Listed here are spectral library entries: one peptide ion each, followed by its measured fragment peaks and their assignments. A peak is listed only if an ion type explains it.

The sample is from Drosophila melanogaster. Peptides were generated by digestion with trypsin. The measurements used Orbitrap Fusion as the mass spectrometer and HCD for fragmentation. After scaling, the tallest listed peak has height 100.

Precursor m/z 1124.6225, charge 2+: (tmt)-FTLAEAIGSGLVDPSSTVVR
mass=112.0869;height=4 [immonium R-NH3]
mass=120.0806;height=14 [immonium F]
mass=158.0921;height=4 [y1-NH3]
mass=175.1185;height=26 [y1]
mass=202.0817;height=3 [int GSG]
mass=230.1696;height=37 [tag ion]
mass=377.2373;height=8 [b1]
mass=478.2867;height=13 [b2]
mass=591.3697;height=10 [b3]
mass=628.3430;height=5 [y13-H2O^2]
mass=662.4091;height=14 [b4]
mass=727.4069;height=6 [y7-H2O]
mass=728.3923;height=5 [y7-NH3]
mass=745.4189;height=100 [y7]
mass=791.4519;height=24 [b5]
mass=860.4365;height=6 [y8]
mass=862.4855;height=13 [b6]
mass=975.5715;height=11 [b7]
mass=1273.6641;height=6 [y13]
mass=1386.7507;height=4 [y14]
mass=1457.7938;height=9 [y15]
mass=1503.8263;height=10 [b13]
mass=1657.8793;height=6 [y17]
Certainty: high

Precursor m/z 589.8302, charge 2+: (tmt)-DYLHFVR
mass=110.0712;height=100 [immonium H]
mass=120.0806;height=48 [immonium F]
mass=136.0755;height=9 [immonium Y]
mass=158.0922;height=11 [y1-NH3]
mass=175.1187;height=49 [y1]
mass=219.1490;height=9 [int FV-CO]
mass=230.1695;height=53 [tag ion]
mass=247.1436;height=5 [int FV]
mass=274.1871;height=5 [y2]
mass=285.1344;height=13 [int HF]
mass=317.2021;height=9 [a1]
mass=345.1969;height=21 [b1]
mass=379.7052;height=30 [b4^2]
mass=414.2128;height=5 [int YLH]
mass=421.2552;height=5 [y3]
mass=453.2401;height=5 [b5^2]
mass=480.2653;height=11 [a2]
mass=508.2600;height=35 [b2]
mass=541.2870;height=9 [y4-NH3]
mass=558.3143;height=10 [y4]
mass=593.3489;height=10 [a3]
mass=621.3439;height=78 [b3]
mass=671.3980;height=6 [y5]
mass=730.4061;height=12 [a4]
mass=758.4034;height=40 [b4]
mass=834.4608;height=36 [y6]
Certainty: high

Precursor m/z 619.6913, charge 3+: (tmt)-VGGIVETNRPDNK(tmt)
mass=228.1342;height=2 [int GGI]
mass=230.1695;height=95 [tag ion]
mass=301.2431;height=5 [a1]
mass=329.2378;height=4 [b1]
mass=376.2749;height=100 [y1]
mass=386.2589;height=3 [b2]
mass=443.2802;height=4 [b3]
mass=473.2928;height=2 [y2-NH3]
mass=490.3184;height=7 [y2]
mass=528.3696;height=2 [a4]
mass=556.3654;height=6 [b4]
mass=605.3431;height=2 [y3]
mass=655.4340;height=3 [b5]
mass=702.3961;height=5 [y4]
Certainty: high

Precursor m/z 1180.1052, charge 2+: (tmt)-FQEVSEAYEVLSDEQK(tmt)
mass=120.0806;height=11 [immonium F]
mass=136.0755;height=15 [immonium Y]
mass=230.1696;height=100 [tag ion]
mass=349.2436;height=8 [a1]
mass=376.2761;height=20 [y1]
mass=377.2384;height=24 [b1]
mass=504.3342;height=19 [y2]
mass=505.2977;height=12 [b2]
mass=606.3440;height=12 [a3]
mass=633.3762;height=26 [y3]
mass=634.3378;height=38 [b3]
mass=733.4093;height=17 [b4]
mass=820.4378;height=10 [b5]
mass=835.4356;height=20 [y5]
mass=948.5160;height=11 [y6]
mass=949.4843;height=26 [b6]
mass=1020.5197;height=15 [b7]
mass=1312.6251;height=21 [b9]
mass=1411.6941;height=13 [b10]
mass=1626.7924;height=8 [y12]
mass=1726.8383;height=10 [b13]
Certainty: high